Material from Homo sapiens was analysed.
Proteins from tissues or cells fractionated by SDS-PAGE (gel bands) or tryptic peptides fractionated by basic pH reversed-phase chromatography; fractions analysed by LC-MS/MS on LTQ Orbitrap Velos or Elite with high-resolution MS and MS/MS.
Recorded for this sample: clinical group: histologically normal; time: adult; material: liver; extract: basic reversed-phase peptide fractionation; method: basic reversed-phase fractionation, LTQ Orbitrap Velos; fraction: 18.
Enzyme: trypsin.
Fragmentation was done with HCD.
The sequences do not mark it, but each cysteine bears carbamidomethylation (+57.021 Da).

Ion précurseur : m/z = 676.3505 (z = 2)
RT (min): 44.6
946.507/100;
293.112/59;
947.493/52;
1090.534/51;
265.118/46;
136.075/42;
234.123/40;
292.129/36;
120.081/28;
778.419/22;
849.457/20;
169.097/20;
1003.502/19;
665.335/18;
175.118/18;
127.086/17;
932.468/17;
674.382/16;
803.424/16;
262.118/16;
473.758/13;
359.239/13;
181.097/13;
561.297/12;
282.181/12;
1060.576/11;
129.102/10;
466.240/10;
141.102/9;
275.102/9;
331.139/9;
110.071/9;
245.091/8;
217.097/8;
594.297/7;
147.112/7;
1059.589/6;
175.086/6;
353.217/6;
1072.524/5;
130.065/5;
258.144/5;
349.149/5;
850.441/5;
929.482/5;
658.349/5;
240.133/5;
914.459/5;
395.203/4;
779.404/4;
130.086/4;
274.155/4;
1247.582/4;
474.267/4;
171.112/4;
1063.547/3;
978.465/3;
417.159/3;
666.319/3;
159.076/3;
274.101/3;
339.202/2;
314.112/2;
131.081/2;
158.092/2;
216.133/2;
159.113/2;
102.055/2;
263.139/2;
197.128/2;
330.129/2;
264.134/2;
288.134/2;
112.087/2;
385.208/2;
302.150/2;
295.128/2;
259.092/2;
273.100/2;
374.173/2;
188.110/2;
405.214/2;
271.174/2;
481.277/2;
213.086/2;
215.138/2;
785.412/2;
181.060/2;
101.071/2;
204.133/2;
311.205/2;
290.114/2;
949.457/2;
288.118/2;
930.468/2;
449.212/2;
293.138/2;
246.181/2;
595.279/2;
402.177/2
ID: YQ[+0.9840]IPALAQAGYR
Chance of being right: 90%
Could also be: YQIPALAQAGYR as its M+1 isotope 10%
A deamidated peptide is hard to tell from a heavier isotope of the unmodified one.
Modifications: deamidation on Q2
Monoisotopic mass: 1350.6932 Da
Precursor mass error: -5.0 ppm
Share of listed intensity explained: 44%
Bond coverage: 9 of 11
From protein: Bifunctional epoxide hydrolase 2 (EPHX2, P34913)
Precursor neutral mass: 1350.686 Da
Residues whose order the peaks leave open: Y1-Q2, G10-Y11
What each peak is (first sequence): y1 = 175.118; y3 = 395.203; y4 = 466.240; y5 = 594.297; y6 = 665.335; y7 = 778.419; y8 = 849.457; y9 = 946.507; y9^2+ = 473.758; y10 = 1059.589; b2 = 293.112; y1-NH3 = 158.092; y4-NH3 = 449.212; y9-NH3 = 929.482; b2-H2O = 275.102; a2 = 265.118; internal IPA = 282.181; internal AGY = 292.129; internal PALA = 353.217; internal PALAQ = 481.277; imm(Q) = 101.071; imm(R-NH3) = 112.087; imm(Y) = 136.075